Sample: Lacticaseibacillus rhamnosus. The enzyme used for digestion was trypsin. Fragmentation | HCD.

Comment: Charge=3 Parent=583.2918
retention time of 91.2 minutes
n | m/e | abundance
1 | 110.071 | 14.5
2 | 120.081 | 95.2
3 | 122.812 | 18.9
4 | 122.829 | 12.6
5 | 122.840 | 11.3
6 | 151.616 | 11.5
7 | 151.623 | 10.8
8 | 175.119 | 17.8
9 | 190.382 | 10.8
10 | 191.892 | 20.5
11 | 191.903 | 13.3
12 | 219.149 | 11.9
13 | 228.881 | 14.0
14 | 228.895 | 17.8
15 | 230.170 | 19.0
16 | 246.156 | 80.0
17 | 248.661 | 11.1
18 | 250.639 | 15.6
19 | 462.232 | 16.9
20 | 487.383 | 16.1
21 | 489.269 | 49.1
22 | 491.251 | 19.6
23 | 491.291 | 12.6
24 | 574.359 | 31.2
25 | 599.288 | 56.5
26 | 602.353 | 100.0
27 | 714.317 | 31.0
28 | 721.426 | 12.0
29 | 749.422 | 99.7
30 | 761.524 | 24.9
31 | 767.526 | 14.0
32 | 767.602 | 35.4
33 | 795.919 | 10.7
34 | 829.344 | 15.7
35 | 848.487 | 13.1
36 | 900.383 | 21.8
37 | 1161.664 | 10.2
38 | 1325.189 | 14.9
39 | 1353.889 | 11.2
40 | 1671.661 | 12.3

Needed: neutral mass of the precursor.
The calculation (m/z − 1.00728) × 3 returns 1746.854 Da.

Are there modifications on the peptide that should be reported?
Yes; a TMT 6/10/11-plex tag on the N-terminus and deamidation on N9.

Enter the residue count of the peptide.
The peptide is 14 residues long.

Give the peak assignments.
y1 at 175.12, y2 at 246.16, y4 at 462.23, y5 at 599.29, y6 at 714.32, y7 at 829.34, y8 at 900.38, b3 at 489.27, b4 at 602.35, b5 at 749.42, b6 at 848.49, a4 at 574.36, a5 at 721.43, imm. H at 110.07, imm. F at 120.08, intact tag at 230.17

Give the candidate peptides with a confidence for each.
(+229.16)-AMGLFVADN(+0.98)HTDAR
Reliability: 99%

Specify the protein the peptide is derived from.
Peroxiredoxin (CYJ91_09880, A0AAP8J0Q0), residues 114 to 127 (shared; other genes: 3).